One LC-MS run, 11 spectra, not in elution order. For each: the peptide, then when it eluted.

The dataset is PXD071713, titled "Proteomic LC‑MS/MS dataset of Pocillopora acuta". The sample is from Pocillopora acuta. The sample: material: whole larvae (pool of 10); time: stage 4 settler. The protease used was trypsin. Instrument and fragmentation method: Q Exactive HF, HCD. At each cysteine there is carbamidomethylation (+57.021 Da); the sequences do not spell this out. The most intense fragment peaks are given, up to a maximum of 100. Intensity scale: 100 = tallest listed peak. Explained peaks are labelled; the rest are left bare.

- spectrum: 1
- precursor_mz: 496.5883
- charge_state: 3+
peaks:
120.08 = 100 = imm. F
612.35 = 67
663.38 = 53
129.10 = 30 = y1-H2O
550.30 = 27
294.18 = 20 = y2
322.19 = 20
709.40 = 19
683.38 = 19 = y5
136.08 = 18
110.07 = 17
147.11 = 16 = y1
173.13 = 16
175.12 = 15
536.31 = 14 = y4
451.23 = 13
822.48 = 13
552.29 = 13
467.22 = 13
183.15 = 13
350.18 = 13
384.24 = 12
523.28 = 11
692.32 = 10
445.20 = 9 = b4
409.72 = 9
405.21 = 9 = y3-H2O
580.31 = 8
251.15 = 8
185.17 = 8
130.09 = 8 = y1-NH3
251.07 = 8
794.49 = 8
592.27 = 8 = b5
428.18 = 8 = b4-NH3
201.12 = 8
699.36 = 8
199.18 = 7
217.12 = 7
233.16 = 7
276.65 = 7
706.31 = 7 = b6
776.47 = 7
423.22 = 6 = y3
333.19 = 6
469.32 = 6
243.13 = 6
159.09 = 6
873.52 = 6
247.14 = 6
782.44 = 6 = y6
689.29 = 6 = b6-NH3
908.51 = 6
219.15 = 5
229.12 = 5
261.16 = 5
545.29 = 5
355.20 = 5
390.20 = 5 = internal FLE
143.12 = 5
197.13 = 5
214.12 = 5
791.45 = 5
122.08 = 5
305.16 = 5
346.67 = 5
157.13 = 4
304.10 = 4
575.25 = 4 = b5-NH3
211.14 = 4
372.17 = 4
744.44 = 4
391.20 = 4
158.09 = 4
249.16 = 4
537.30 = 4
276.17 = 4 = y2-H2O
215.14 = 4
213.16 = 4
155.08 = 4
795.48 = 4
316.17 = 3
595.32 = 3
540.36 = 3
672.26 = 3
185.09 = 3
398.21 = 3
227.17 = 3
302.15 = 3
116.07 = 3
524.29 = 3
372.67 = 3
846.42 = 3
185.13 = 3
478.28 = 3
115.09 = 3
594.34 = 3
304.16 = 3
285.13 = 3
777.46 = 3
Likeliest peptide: KDSNFNVFLEFK
Assignment confidence: confident
Next best: none
Likely co-fragmented peptide: RVGAIDPILVEFR (3+), giving y1 175.12, y2 322.19, b4 384.24, y3 451.23, y4 550.30, b6 612.35, y5 663.38, b7 709.40, b8 822.48, y7 873.52
RT (min): 37.9

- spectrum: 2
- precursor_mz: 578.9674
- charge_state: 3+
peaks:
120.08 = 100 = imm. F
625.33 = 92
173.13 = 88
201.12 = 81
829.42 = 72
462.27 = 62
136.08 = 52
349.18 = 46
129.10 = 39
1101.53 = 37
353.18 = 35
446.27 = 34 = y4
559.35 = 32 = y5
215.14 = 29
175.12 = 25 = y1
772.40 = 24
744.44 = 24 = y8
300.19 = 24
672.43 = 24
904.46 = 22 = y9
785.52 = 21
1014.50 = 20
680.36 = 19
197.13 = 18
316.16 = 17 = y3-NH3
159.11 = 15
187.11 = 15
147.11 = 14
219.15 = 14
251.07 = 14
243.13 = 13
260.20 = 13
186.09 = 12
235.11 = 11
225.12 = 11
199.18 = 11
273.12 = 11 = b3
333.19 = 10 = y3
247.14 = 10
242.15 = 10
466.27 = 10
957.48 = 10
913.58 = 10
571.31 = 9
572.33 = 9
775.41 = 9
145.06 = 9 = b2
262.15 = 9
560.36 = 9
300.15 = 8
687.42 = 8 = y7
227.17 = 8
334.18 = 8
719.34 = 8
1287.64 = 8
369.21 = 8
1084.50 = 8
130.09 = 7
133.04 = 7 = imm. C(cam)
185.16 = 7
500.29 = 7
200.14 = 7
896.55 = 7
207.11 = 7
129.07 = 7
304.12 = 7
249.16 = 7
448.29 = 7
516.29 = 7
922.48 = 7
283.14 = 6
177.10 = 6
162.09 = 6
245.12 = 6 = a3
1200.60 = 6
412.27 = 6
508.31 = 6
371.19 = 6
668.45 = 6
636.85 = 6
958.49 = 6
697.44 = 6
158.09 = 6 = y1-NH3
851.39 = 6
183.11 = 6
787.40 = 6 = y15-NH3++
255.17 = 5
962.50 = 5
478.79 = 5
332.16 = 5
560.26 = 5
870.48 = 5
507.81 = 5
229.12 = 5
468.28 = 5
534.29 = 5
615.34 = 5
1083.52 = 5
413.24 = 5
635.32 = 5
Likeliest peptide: SGQFNALICGGALITGR
Assignment confidence: probable
Next best: none
Likely co-fragmented peptide: SLVFSVSGQGFYLSSR (3+), giving b2 201.12, y2 262.15, b3 300.19, y3 349.18, y4 462.27, b5 534.29, y5 625.33, y6 772.40, y7 829.42, y8 957.48, b10 962.50, y9 1014.50, y10 1101.53, y11 1200.60, y12 1287.64
RT (min): 41.4

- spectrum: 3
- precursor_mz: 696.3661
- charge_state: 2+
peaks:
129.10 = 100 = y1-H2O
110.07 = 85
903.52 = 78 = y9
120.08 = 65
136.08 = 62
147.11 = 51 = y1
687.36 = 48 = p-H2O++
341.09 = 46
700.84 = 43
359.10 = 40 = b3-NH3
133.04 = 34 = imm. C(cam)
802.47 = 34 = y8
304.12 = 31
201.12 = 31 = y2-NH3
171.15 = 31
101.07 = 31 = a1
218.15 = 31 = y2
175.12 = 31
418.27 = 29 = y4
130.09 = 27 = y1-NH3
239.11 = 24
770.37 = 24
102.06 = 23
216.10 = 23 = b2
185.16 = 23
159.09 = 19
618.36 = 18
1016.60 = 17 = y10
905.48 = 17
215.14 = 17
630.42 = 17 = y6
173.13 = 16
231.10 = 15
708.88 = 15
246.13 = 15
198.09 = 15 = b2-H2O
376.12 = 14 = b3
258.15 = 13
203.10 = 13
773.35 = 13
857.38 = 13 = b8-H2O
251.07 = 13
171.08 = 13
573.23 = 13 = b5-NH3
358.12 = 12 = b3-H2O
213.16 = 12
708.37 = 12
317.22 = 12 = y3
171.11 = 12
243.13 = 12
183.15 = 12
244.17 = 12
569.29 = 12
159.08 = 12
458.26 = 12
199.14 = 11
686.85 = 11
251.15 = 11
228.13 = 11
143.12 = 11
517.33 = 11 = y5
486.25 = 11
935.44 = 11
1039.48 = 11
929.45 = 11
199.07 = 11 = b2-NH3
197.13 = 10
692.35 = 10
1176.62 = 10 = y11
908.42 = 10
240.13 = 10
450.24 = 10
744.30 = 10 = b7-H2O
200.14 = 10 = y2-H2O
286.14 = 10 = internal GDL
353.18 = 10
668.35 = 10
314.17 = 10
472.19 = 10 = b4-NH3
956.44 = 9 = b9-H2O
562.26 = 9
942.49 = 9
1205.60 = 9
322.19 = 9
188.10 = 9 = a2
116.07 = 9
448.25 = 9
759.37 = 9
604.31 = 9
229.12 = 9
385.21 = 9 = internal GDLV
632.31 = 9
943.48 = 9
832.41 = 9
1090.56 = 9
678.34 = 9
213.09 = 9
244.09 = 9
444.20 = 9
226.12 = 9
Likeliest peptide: QSCITGDLVTVAK
Assignment confidence: confident
Next best: none
RT (min): 28.9

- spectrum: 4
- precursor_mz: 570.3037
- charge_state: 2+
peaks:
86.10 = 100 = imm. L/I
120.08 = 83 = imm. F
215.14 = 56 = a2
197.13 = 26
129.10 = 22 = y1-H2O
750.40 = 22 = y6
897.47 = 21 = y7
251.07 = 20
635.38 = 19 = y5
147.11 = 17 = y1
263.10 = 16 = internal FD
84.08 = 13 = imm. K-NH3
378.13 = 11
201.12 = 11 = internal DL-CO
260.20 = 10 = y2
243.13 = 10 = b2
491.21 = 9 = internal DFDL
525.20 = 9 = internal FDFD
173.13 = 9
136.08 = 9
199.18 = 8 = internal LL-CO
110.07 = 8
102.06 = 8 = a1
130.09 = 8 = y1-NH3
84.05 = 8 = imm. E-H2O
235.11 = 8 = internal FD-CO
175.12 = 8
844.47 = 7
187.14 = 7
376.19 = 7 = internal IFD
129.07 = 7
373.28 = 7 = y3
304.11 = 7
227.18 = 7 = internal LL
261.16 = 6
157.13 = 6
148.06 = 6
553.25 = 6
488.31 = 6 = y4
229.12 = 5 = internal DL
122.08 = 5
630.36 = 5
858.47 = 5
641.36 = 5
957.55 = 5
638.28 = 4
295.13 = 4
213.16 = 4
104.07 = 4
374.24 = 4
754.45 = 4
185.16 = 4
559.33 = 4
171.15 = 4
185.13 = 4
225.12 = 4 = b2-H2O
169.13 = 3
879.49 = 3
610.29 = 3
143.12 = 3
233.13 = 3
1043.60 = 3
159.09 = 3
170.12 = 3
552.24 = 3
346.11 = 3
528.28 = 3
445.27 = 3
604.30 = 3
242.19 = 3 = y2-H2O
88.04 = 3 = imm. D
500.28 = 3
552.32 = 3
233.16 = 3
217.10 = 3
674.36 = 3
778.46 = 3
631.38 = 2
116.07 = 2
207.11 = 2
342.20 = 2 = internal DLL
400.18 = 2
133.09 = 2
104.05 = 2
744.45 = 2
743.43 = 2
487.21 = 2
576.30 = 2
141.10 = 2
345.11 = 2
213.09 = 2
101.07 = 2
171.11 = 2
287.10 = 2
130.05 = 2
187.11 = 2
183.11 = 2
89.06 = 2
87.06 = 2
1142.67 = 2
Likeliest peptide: EIFDFDLLK
Assignment confidence: confident
Next best: none
RT (min): 46.0

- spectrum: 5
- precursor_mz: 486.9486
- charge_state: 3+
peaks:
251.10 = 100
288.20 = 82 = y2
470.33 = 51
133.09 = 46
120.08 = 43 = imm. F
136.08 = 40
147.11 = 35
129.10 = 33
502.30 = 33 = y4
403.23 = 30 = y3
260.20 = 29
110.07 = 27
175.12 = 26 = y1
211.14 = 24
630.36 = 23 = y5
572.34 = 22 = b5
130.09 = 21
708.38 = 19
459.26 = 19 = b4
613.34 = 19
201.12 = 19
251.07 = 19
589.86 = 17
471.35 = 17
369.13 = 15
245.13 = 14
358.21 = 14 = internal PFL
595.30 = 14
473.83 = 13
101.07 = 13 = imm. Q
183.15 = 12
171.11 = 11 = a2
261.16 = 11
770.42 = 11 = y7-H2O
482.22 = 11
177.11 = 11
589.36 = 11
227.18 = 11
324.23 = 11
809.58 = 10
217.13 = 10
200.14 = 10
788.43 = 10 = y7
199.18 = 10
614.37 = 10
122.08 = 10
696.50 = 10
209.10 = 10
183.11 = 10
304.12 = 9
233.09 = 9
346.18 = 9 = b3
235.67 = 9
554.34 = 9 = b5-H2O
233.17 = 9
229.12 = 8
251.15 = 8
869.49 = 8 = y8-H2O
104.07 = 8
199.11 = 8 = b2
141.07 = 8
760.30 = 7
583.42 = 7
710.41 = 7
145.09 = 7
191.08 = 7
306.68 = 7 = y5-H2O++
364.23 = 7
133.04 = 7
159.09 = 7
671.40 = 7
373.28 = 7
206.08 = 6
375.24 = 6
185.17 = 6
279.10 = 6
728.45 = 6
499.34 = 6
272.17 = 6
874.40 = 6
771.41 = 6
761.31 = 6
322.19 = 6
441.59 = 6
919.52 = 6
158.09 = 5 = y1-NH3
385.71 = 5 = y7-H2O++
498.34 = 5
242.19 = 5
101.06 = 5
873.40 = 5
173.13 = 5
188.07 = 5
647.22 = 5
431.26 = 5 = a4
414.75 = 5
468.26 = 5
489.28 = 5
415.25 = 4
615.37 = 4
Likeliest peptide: TPFLLVGTQVDLR
Assignment confidence: confident
Next best: none
RT (min): 42.2

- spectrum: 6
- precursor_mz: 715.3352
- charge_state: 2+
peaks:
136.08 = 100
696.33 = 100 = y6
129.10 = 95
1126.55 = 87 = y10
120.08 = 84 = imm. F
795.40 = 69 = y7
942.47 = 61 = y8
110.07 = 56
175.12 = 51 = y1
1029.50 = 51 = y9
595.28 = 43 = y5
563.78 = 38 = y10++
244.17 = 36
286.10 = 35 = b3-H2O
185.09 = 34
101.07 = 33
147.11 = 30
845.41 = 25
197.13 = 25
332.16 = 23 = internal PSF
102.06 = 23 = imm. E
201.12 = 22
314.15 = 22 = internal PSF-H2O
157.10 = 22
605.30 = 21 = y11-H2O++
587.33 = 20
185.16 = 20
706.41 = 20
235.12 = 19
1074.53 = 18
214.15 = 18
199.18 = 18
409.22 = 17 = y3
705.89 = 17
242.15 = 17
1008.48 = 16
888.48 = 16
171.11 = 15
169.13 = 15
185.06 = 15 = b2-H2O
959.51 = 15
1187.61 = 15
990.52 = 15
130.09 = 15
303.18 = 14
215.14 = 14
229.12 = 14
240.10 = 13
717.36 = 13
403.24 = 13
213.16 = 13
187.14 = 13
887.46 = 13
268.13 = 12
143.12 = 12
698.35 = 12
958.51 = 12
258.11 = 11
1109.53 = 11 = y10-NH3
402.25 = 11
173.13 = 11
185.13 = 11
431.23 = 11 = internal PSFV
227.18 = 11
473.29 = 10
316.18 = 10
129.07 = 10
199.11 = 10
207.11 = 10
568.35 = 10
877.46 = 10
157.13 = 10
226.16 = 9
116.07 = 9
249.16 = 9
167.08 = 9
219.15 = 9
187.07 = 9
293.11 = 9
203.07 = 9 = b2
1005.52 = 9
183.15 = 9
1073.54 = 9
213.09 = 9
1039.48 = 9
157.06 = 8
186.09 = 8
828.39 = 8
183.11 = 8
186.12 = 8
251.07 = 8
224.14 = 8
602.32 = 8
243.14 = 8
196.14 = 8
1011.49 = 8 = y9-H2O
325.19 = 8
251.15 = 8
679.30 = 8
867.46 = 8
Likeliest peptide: DSTPSFVTGEFSR
Assignment confidence: confident
Next best: none
RT (min): 31.2

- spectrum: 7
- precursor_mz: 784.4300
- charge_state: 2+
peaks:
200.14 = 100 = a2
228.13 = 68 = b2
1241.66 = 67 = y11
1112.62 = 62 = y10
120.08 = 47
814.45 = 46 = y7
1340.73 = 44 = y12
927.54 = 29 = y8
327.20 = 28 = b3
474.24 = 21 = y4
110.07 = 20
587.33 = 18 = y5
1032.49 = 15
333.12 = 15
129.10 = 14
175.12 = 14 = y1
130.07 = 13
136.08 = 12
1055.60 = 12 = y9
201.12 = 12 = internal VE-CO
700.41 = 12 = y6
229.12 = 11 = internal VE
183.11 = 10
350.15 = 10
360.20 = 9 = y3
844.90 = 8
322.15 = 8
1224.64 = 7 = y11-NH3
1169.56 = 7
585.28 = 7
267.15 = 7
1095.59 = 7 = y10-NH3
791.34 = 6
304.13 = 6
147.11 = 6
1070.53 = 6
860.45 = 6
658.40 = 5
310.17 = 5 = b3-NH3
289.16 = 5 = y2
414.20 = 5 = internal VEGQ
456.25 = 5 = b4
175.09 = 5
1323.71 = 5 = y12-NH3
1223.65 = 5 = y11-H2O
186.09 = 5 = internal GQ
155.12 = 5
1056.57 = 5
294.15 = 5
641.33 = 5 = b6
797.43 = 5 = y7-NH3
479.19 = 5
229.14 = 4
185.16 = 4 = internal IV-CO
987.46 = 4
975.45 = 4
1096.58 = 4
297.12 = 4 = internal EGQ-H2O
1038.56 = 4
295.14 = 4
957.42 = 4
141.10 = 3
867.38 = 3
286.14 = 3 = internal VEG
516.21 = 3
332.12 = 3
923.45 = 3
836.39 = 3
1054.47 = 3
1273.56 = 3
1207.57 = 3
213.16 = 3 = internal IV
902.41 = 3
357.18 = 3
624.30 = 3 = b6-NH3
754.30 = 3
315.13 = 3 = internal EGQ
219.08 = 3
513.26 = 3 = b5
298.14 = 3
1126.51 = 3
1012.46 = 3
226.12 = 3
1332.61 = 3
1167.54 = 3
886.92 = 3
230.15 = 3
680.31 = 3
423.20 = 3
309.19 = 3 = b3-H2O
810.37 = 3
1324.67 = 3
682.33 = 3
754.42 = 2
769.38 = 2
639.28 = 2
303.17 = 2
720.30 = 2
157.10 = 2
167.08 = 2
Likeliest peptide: NIVEGQINLLNANR
Assignment confidence: confident
Next best: none
RT (min): 33.8

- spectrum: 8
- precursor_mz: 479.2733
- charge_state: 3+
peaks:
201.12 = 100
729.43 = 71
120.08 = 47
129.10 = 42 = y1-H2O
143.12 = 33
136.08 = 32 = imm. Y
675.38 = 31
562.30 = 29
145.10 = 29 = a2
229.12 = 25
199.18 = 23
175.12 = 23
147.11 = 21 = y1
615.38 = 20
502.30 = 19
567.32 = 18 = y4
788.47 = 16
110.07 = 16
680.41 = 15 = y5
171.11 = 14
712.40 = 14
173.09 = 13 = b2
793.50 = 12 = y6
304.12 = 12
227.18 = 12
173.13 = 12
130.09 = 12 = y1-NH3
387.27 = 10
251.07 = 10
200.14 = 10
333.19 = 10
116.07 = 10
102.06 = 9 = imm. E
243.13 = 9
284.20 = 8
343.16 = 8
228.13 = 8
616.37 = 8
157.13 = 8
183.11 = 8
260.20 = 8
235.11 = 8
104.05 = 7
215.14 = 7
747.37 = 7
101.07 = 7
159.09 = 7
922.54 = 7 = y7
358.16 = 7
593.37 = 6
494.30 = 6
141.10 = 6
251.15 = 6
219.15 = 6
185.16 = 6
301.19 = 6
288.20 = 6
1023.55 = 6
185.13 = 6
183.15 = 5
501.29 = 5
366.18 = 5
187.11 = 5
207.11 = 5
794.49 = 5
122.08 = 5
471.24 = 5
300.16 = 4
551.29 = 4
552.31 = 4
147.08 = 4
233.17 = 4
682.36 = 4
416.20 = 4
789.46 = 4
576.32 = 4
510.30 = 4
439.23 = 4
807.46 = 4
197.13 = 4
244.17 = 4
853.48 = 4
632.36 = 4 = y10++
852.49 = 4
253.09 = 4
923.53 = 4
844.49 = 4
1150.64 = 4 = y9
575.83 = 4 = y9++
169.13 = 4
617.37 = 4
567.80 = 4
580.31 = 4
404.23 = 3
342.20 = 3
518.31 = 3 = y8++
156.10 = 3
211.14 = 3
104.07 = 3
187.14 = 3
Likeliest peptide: TALDLEILTYRK
Assignment confidence: probable
Next best: none
Likely co-fragmented peptide: KTVTAMDVVYALK (3+), giving y2 260.20, y4 494.30, y5 593.37, b7 747.37, y7 807.46
RT (min): 35.2

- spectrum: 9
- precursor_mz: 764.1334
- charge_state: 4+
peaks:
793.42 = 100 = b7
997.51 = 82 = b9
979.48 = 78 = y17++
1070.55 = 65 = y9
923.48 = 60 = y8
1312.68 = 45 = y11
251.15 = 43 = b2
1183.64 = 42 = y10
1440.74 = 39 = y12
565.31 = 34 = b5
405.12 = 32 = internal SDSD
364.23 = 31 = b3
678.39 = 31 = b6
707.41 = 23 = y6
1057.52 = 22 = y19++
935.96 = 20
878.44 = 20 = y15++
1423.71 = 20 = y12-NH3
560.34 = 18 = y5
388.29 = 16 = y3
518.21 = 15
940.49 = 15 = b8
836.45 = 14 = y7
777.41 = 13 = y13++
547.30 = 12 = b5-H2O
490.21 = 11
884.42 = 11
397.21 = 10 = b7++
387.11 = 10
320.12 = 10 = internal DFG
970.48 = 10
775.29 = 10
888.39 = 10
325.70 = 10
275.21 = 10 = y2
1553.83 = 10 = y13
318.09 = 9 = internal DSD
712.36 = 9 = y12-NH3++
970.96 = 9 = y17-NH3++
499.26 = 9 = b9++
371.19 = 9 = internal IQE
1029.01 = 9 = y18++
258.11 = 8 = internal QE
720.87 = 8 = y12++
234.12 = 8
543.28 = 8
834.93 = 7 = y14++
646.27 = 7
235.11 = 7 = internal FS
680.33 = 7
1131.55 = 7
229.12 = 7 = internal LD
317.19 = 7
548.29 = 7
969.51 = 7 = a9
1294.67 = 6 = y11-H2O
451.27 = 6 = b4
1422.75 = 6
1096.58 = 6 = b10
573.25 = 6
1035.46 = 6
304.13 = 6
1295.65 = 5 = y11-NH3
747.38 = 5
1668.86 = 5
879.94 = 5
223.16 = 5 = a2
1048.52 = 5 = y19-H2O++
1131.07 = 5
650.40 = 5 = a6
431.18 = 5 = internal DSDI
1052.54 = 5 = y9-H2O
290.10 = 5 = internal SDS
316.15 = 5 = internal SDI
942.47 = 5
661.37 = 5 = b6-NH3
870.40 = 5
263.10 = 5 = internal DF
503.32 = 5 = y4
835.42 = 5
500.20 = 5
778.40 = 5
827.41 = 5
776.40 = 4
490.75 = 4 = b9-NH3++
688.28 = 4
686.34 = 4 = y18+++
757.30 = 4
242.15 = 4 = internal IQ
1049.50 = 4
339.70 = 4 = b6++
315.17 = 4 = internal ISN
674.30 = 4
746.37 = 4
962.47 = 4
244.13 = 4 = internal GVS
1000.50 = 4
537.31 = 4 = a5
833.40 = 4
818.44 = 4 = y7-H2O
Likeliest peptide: LHISNLDFGVSDSDIQELFSEFGDLKK
Assignment confidence: confident
Next best: none
RT (min): 51.6

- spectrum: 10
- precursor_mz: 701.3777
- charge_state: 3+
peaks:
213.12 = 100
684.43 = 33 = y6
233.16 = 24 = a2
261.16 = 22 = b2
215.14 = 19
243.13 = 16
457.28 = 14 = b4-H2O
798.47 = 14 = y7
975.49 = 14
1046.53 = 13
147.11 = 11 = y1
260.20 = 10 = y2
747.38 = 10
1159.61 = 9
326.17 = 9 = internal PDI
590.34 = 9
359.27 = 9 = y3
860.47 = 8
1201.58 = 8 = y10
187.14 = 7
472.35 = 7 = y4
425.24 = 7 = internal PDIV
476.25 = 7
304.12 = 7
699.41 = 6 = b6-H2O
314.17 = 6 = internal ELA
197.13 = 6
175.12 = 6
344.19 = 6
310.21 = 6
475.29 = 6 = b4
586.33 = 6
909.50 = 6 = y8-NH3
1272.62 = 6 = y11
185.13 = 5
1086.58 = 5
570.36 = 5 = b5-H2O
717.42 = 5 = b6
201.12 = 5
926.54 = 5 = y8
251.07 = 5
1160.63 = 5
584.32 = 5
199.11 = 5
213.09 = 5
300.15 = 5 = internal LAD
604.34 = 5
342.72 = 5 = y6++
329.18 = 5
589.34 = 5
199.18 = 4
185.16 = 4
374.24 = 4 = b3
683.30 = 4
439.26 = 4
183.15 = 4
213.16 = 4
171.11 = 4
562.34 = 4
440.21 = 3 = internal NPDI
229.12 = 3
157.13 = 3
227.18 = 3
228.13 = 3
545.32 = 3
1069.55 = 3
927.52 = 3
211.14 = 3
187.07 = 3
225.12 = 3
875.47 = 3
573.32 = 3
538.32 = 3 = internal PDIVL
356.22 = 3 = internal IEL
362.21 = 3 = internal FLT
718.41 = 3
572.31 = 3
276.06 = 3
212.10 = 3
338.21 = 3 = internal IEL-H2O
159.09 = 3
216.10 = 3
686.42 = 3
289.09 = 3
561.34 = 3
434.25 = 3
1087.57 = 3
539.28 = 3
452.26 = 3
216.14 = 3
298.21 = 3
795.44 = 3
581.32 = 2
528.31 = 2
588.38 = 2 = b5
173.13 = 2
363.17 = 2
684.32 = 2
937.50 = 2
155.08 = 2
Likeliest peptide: IFLTIELADCQNPDIVLK
Assignment confidence: confident
Next best: none
RT (min): 46.4

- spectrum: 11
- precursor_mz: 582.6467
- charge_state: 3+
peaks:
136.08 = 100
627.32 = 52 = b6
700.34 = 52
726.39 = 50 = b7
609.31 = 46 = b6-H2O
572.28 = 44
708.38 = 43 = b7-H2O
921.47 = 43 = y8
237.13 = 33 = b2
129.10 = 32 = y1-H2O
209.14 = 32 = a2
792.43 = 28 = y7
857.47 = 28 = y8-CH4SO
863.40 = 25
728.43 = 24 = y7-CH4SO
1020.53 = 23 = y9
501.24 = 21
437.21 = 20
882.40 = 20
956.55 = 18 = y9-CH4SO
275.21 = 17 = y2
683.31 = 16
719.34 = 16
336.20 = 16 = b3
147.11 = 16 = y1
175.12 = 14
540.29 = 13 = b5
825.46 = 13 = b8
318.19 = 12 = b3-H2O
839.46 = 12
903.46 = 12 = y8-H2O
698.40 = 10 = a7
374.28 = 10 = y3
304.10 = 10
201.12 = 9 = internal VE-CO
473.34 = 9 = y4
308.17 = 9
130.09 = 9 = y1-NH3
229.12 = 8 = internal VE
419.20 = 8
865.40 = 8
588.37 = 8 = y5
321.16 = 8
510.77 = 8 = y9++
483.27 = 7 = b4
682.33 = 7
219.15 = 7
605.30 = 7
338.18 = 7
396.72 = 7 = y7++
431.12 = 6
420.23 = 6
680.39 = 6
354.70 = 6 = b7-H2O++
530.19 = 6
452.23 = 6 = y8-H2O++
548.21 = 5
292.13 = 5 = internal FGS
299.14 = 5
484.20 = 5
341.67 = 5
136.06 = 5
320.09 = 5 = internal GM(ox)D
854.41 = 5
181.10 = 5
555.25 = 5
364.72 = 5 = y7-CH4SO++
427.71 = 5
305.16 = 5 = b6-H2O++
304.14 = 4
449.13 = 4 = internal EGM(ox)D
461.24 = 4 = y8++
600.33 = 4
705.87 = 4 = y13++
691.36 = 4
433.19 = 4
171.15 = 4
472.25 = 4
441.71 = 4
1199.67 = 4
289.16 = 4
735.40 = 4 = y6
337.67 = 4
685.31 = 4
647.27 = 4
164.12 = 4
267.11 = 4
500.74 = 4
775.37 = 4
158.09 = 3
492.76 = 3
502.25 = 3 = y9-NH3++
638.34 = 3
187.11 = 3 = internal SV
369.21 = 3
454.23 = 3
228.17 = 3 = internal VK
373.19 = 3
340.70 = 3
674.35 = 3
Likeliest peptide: HVVFGSVVEGM(ox)DVVKK
Assignment confidence: confident
Next best: none
RT (min): 25.3